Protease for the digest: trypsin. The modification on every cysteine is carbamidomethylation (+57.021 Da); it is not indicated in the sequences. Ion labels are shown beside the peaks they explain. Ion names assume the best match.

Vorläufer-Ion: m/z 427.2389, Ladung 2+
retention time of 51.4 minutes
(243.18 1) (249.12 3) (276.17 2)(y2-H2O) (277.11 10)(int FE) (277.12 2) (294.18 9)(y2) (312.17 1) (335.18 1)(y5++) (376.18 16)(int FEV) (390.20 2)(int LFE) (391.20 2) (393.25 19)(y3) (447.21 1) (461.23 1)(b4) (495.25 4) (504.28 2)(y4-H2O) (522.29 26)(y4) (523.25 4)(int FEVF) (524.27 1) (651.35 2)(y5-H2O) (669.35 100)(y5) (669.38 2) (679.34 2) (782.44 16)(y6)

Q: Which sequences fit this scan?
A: ALFEVFK
Match probability: 90%
Also possible: AIFEVFK - 5%

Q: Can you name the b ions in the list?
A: b4.

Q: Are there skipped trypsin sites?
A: Count: 0.

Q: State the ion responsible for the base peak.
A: Identity of m/z 669.35: y5 - the last 5 residues (FEVFK), charge 1+.

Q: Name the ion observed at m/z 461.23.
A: The peak at m/z 461.23 is the ion b4, which here means the first 4 residues (ALFE), charge 1+.